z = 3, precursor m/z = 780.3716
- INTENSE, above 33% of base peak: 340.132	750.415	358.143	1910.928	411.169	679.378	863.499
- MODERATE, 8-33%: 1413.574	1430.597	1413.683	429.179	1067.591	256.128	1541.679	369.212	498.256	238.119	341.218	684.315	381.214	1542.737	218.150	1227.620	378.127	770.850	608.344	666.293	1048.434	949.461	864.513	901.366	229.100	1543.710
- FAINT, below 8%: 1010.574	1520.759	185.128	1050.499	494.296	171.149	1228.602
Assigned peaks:
218.150 y2+ +AK
381.214 y3+ +Y
494.296 y4+ +L
608.344 y5+ +N
679.378 y6+ +A
750.415 y7+ +A
863.499 y8+ +L
1010.574 y9+ +F
1067.591 y10+ +G
1227.620 y11+ +C(+57.02)
1413.683 y13+ +GE
1542.737 y14+ +E
1910.928 y18+
358.143 b3+ +C(+39.99)LT
429.179 b4+ +A
340.132 b3-H2O+
411.169 b4-H2O+
666.293 b7-H2O+
229.100 a2+
185.128 int(AI)
238.119 int(APS-H2O)
256.128 int(APS)
369.212 int(PSAI)
498.256 int(PSAIE)
Top candidate: C(+39.99)LTAPSAIEGEC(+57.02)GFLAANLYAK
ID confidence: 0.70
Competing matches: none found

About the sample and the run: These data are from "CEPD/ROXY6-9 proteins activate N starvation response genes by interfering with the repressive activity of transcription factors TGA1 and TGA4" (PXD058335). The sample under study is from Arabidopsis thaliana. Proximity labeling (TurboID) was used to identify proteins near the glutaredoxin-like protein ROXY9/CEPD in Arabidopsis roots, to understand how CEPDs activate nitrogen starvation response genes through TGA1/TGA4 transcription factors. Roots from UBQ10:HA2-TurboID-ROXY9 lines (cepd quadruple mutant background) and a UBQ10:HA2-TurboID control line, grown under full-nutrition or full-to-low nitrogen transfer regimes, were biotin-labeled in 4 independent experiments. Experimental condition: strain: Col-0; material: root; treatment: biotin 150 µM, 1 h; extract: streptavidin pull-down of biotinylated proteins. The digest was prepared with trypsin. Acquisition instrument: Q Exactive HF. These are deconvoluted peaks, so an ion of higher charge, the precursor included, can appear at its 1+ m/z.